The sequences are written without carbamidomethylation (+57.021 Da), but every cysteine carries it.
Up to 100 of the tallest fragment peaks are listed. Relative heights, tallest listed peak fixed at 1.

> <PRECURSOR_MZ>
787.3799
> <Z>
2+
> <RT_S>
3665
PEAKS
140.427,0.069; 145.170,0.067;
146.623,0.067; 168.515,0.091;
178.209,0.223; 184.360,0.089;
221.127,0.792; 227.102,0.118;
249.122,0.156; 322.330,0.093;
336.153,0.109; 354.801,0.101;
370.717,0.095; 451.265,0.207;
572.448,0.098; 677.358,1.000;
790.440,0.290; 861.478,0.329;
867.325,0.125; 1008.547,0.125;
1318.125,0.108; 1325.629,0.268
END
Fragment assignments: 451.27 is y3; 677.36 is y5; 790.44 is y6; 861.48 is y7; 1008.55 is y8; 1325.63 is y11; 249.12 is b2; 336.15 is b3; 221.13 is a2; 227.10 is int(PE)
Top hit: TFSDDFALPEYRL
ID confidence: 0.99
Modified residues: none
Monoisotopic mass: 1572.7460 Da
Mass error: -0.5 ppm
Bonds covered: 7 of 12
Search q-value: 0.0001
Source protein: Monooxygenase (MSMEG_1980, A0QTV6)
Protein positions: 379-391
Species: Mycolicibacterium smegmatis
Stretches of unproven order: T1-F2, P9-E10, Y11-L13

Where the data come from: Sampled organism(s): Mycolicibacterium smegmatis. Sample conditions: material: cells; genotype: ApeB-FLAG; treatment: anhydrotetracycline induction; dose: 10 ng/mL anhydrotetracycline; time: stationary phase (24 h); medium: Middlebrook 7H9 with 0.2% glycerol and 0.05% Tween 80; extract: anti-FLAG immunoprecipitation eluate. enzyme=trypsin. Instrument: Orbitrap Fusion Lumos, HCD.